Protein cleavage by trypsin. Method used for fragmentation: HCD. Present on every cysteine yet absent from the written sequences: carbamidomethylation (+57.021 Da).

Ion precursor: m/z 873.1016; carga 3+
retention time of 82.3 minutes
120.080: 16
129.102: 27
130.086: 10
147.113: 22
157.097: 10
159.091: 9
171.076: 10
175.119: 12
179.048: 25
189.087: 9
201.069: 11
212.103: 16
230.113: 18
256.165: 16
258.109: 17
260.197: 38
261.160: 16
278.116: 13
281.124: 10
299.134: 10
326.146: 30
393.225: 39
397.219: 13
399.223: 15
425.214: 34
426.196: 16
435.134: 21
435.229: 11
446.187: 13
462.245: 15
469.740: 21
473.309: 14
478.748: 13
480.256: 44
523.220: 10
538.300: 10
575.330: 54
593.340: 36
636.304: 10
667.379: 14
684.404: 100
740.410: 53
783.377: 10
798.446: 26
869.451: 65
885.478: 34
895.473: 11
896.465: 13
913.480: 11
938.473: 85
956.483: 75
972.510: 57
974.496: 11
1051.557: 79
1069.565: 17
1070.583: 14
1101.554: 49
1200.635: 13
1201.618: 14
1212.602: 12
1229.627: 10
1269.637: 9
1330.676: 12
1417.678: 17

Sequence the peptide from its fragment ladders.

Precursor at m/z 873.1016 and 3+, hence neutral mass 2616.283 Da.

Starting from water plus a proton (19.018), the y series reads from the C-terminus:
y1 147.113: +128.095 = K
y2 260.197: +113.084 = L/I
y4 473.309: +213.112 = possibly G + R, or N + V
y6 684.404: +211.095 = possibly N + P
y7 798.446: +114.042 = N
y8 885.478: +87.032 = S
y9 972.510: +87.032 = S
y10 1101.554: +129.044 = E
y ion 1417.678: +316.124 = possibly C(+57.02) + R
End of the y ladder to MH+: 1199.61 = a gap (residues unknown)

b series, N-terminal residue first, counted from a proton (1.007):
b ion 157.097: +156.090 = possibly R, or G + V
b ion 256.165: +99.068 = V
b ion 393.225: +137.060 = H
b ion 480.256: +87.031 = S
b ion 593.340: +113.084 = L/I
b ion 740.410: +147.070 = F
b ion 869.451: +129.041 = E
b ion 956.483: +87.032 = S
b ion 1069.565: +113.082 = L/I

Joining the ladders at b 1069.565 and y 1417.678: 131.05 = M

From these steps alone: [156.090 Da]VHSLFESLM[316.124 Da]ESSN[211.095 Da][213.112 Da]LK. L is written for L/I.

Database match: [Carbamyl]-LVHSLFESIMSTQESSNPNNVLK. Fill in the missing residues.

156.090 = [Carbamyl]-L (calculated 156.090)
316.124 = STQ (calculated 316.138)
211.095 = PN (calculated 211.096)
213.112 = NV (calculated 213.111)
The whole peptide comes to 2616.285 Da, against 2616.283 measured.

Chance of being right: 0.99
Matched peaks: 147.113 is y_1 +K | 260.197 is y_2 +L | 473.309 is y_4 +NV | 684.404 is y_6 +PN | 798.446 is y_7 +N | 885.478 is y_8 +S | 972.510 is y_9 +S | 1101.554 is y_10 +E | 1417.678 is y_13 +STQ | 157.097 is b_1 +[Carbamyl]-L | 256.165 is b_2 +V | 393.225 is b_3 +H | 480.256 is b_4 +S | 593.340 is b_5 +L | 740.410 is b_6 +F | 869.451 is b_7 +E | 435.229 is b_7²⁺ | 956.483 is b_8 +S | 478.748 is b_8²⁺ | 1069.565 is b_9 +I | 130.086 is y_1-NH3 | 667.379 is y_6-NH3 | 462.245 is b_4-H2O | 575.330 is b_5-H2O | 938.473 is b_8-H2O | 469.740 is b_8-H2O²⁺ | 1051.557 is b_9-H2O | 1269.637 is b_11-H2O | 129.102 is a_1 | 171.076 is ST-H2O internal | 189.087 is ST internal | 212.103 is NP internal | 230.113 is TQ internal | 258.109 is QE internal | 261.160 is LF internal | 281.124 is SNP-H2O internal | 299.134 is SNP internal | 326.146 is NPN internal | 425.214 is PNNV internal | 446.187 is STQE internal | 538.300 is PNNVL internal | 120.080 is immonium F